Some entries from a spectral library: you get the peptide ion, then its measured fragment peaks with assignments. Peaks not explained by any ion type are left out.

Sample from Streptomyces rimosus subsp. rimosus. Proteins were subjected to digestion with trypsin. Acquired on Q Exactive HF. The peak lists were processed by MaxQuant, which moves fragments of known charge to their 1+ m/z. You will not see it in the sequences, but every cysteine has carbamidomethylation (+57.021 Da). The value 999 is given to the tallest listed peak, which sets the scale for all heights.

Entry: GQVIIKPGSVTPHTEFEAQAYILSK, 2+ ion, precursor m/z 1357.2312
285.156 999 [b3]
398.241 852 [b4]
2203.148 413 [y20]
2254.155 406 [b21]
1633.825 352 [y14]
186.088 343 [b2]
2091.088 271 [b20]
511.326 271 [b5]
370.246 196 [a4]
2020.049 194 [b19]
2367.237 176 [b22]
2316.222 165 [y21]
483.331 146 [a5]
242.187 116 [internal IK]
2075.048 112 [y19]
2480.326 106 [b23]
1080.644 101 [b11]
2226.168 99 [a21]
1399.714 98 [y12]
694.413 92 [y6]
623.378 92 [y5]
347.230 89 [y3]
460.315 88 [y4]
893.511 80 [y8]
2185.120 71 [y20-H2O]
1184.131 69 [b22^2+]
2429.312 66 [y22]
1544.842 63 [b15]
1734.874 61 [y15]
1820.958 58 [b17]
1298.665 57 [y11]
2567.360 55 [b24]
213.160 55 [internal VI]
494.298 51 [b5-NH3]
822.475 48 [y7]
234.146 47 [y2]
1536.772 44 [y13]
1891.999 40 [b18]
979.598 32 [b10]
381.214 30 [b4-NH3]
1022.552 29 [y9]
1833.946 25 [y16]
326.244 25 [internal VII]
736.477 21 [b7]
Confidence: confident